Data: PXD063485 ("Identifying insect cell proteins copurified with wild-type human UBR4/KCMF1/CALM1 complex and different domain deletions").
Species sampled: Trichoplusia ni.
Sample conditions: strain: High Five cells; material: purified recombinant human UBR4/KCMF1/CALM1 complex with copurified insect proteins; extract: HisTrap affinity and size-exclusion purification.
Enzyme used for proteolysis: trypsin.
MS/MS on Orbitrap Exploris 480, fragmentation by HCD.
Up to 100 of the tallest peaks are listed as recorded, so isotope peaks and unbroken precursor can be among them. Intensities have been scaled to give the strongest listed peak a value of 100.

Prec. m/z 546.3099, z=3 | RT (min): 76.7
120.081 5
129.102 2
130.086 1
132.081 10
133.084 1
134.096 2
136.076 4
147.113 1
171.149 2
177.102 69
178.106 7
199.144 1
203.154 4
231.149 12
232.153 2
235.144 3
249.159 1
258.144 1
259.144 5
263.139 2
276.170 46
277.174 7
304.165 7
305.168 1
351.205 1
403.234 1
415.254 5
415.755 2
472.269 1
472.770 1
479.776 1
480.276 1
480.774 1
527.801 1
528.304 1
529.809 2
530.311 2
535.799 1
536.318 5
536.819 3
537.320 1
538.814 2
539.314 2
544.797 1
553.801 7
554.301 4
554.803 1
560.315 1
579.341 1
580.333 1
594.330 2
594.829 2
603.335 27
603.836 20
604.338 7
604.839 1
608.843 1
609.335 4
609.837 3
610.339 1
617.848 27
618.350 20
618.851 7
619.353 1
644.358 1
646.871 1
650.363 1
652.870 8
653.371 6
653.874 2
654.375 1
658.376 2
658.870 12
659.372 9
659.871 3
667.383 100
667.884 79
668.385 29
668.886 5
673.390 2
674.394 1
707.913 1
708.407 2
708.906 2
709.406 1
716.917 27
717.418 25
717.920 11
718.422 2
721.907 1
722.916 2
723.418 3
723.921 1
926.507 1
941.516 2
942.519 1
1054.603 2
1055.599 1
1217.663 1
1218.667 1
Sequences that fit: {"(cam)-FVVYIERIQREK": "85%", "none of these": "15%"}
Formula: C75H121N21O20
Error: -1.1 ppm
Explained intensity: 87%
Backbone bonds with an ion: 9 of 11
Taxon: Trichoplusia ni
What each peak is: y10(2+) at 667.383; y10(2+)+i at 667.884; a1 at 177.102; a2 at 276.170; y10(2+)+2i at 668.385; y11(2+) at 716.917; b9(2+) at 603.335; y9(2+) at 617.848; y11(2+)+i at 717.418; y9(2+)+i at 618.350; b9(2+)+i at 603.836; y10-17(2+) at 658.870; y11(2+)+2i at 717.920; y10-17(2+)+i at 659.372; b2 at 304.165; b9(2+)+2i at 604.338; a2+i at 277.174; y9(2+)+2i at 618.851; a1+i at 178.106; y8(2+) at 536.318; y10(2+)+3i at 668.886; imm(F) at 120.081; y6(2+) at 415.254; y9-17(2+) at 609.335; imm(Y) at 136.076; y10-17(2+)+2i at 659.871; y8(2+)+i at 536.819; y9-17(2+)+i at 609.837; int. VY-28 at 235.144; int. VY at 263.139; y11-17(2+) at 708.407; y11-17(2+)+i at 708.906; y10-18(2+) at 658.376; y6(2+)+i at 415.755; y7-17 at 941.516; b9-18(2+) at 594.330; y11(2+)+3i at 718.422; y1-18 at 129.102; y8-17 at 1054.603; int. VV-28 at 171.149; b9-18(2+)+i at 594.829; y7(2+) at 479.776; y8-17(2+) at 527.801; y2-18 at 258.144; y9(2+)+3i at 619.353; y7-17+i at 942.519; y9-17 at 1217.663; y7(2+)+i at 480.276; y11-17(2+)+2i at 709.406; y8-17+i at 1055.599; b2+i at 305.168; b9(2+)+3i at 604.839; y9-17(2+)+2i at 610.339; y9-18(2+) at 608.843; int. VV at 199.144; y8-17(2+)+i at 528.304; y11-18(2+) at 707.913; y9-17+i at 1218.667; y4 at 560.315; y1 at 147.113; y8(2+)+2i at 537.320; b3 at 403.234; y1-17 at 130.086; y7(2+)+2i at 480.774